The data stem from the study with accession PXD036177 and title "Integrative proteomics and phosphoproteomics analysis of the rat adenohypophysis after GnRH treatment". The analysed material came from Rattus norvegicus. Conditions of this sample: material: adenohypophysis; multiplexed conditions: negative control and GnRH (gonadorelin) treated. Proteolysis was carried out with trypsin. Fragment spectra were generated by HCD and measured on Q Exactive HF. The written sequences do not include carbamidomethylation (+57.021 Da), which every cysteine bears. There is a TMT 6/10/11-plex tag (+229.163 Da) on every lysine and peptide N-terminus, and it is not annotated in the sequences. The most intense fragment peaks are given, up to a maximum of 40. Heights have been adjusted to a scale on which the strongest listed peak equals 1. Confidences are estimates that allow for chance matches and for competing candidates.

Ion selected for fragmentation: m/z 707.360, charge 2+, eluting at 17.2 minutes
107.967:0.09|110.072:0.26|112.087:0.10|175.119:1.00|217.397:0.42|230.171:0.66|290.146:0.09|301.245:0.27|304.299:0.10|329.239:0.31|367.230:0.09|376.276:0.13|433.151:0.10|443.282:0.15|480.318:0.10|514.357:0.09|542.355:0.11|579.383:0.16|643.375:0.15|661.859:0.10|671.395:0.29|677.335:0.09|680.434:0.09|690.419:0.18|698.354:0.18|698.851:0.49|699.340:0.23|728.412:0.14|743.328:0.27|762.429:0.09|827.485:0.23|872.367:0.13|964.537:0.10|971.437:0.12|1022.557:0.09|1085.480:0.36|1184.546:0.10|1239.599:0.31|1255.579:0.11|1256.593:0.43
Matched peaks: 110.072 = imm(H) | 112.087 = imm(R-17) | 175.119 = y1 | 230.171 = tag ion | 290.146 = y2 | 301.245 = a1 | 329.239 = b1 | 433.151 = y3-17 | 443.282 = b2 | 514.357 = a3 | 542.355 = b3 | 671.395 = b4 | 698.354 = precursor-18(2+) | 698.851 = precursor-17(2+) | 728.412 = b5 | 743.328 = y6 | 827.485 = b6 | 872.367 = y7 | 964.537 = b7 | 971.437 = y8 | 1085.480 = y9 | 1239.599 = b9
Peptide: VNVEGVHCDR (confidence 0.99)
Molecular formula: C55[13C]4H97N18[15N]O19S
Order taken from the database: none